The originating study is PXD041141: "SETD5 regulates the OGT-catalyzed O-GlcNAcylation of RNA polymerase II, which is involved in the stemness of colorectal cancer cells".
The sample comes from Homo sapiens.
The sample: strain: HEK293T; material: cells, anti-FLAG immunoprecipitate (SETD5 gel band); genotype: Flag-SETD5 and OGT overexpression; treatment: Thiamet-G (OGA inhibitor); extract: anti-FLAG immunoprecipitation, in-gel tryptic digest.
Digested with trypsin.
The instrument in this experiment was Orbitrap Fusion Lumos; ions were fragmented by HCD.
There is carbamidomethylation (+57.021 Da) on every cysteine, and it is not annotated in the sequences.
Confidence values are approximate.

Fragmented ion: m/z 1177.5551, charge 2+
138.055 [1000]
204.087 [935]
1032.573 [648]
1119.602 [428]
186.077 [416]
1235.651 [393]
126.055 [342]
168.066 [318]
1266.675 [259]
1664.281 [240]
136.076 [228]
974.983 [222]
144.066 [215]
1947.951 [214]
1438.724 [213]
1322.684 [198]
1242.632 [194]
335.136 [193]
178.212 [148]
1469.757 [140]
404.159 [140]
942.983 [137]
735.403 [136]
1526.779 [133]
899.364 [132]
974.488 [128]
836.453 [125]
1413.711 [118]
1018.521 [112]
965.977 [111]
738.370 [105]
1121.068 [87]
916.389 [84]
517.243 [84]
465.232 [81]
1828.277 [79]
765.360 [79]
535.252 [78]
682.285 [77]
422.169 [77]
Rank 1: NGYSLM[+15.9949]FSPVTSLTTASR and O-linked sugar of composition HexNAc2 (+406.159 Da), position not fixed by the fragments
Assignment confidence: 90%
Explained peaks: 136.08 (immonium Y), 138.06 (HexNAc fragment oxonium), 144.07 (HexNAc fragment oxonium), 168.07 (HexNAc-2H2O oxonium), 186.08 (HexNAc-H2O oxonium), 204.09 (HexNAc oxonium), 335.14 (b3), 404.16 (b4-H2O), 422.17 (b4), 517.24 (b5-H2O), 535.25 (b5), 682.29 (b6), 735.40 (y7), 765.36 (b7-CH4SO), 836.45 (y8), 899.36 (b8-NH3), 916.39 (b8), 974.49 (Y0++), 974.98 (Y0++ isotope), 1032.57 (y10), 1119.60 (y11), 1266.68 (y12), 1413.71 (y13), 1947.95 (Y0)